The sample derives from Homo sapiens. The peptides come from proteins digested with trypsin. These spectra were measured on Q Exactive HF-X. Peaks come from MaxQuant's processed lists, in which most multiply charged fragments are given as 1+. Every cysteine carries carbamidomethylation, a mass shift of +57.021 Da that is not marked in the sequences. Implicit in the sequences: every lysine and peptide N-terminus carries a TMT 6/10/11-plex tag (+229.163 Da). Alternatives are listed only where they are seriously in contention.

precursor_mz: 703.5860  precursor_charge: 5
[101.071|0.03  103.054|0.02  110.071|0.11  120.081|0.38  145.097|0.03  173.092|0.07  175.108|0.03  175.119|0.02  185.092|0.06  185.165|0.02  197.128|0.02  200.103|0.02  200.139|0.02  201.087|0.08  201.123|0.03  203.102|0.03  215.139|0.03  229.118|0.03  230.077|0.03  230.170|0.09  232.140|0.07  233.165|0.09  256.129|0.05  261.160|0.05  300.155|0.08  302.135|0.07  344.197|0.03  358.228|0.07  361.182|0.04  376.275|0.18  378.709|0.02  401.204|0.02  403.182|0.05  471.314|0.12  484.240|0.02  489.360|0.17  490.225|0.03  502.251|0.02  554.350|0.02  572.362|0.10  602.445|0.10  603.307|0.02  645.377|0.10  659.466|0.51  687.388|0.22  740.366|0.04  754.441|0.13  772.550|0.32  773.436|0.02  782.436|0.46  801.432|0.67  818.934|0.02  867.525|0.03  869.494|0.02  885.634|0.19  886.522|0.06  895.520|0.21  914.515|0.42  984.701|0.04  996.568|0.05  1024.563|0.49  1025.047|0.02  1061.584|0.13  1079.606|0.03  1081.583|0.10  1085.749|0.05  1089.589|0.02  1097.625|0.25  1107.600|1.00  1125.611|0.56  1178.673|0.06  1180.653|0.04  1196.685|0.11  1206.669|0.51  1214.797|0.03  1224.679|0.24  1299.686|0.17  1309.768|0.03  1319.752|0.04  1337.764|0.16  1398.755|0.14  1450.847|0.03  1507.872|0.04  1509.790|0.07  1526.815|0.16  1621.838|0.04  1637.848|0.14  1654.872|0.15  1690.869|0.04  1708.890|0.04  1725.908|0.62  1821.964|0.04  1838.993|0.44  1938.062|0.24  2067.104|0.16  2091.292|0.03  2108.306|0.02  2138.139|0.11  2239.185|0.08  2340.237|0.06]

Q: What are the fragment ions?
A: 175.119: y1 +R, 232.140: y2 +G, 361.182: y3 +E, 490.225: y4 +E, 603.307: y5 +L, 740.366: y6 +H, 1097.625: y7 +K, 1299.686: y9 +SD, 1398.755: y10 +V, 1526.815: y11 +Q, 1654.872: y12 +Q, 1725.908: y13 +A, 1838.993: y14 +I, 1938.062: y15 +V, 2067.104: y16 +E, 2138.139: y17 +A, 2239.185: y18 +T, 2340.237: y19 +T, 358.228: b1 +Q, 471.314: b2 +I, 572.362: b3 +T, 687.388: b4 +D, 801.432: b5 +N, 914.515: b6 +I, 1061.584: b7 +F, 1079.606: y7-H2O, 1509.790: y11-NH3, 1637.848: y12-NH3, 818.934: y12-H2O 2+, 1708.890: y13-NH3, 1821.964: y14-NH3, 1025.047: y16-H2O 2+, 554.350: b3-H2O, 773.436: a5, 886.522: a6, 145.097: TA-CO internal, 173.092: TA internal, 175.108: TT-CO internal, 185.092: TT-H2O internal, 197.128: IT-H2O internal, 200.103: AQ internal, 201.087: AE internal, 201.123: EV-CO internal, 203.102: TT internal, 215.139: IT internal, 229.118: EV internal, 230.077: DN internal, 233.165: IF-CO internal, 261.160: IF internal, 300.155: AEV internal, 302.135: TAE internal, 401.204: TAEV internal, 403.182: TTAE internal, 101.071: Q immonium, 110.071: H immonium, 120.081: F immonium, 230.170: cleaved tag

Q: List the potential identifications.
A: QITDNIFLTTAEVIAQQVSDKHLEEGR - 99%

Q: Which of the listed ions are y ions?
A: y1, y2, y3, y4, y5, y6, y7, y9, y10, y11, y12, y13, y14, y15, y16, y17, y18 and y19.

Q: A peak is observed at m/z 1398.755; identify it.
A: The peak at m/z 1398.755 comes from y10, that is, the last 10 residues (VSDKHLEEGR), charge 1+.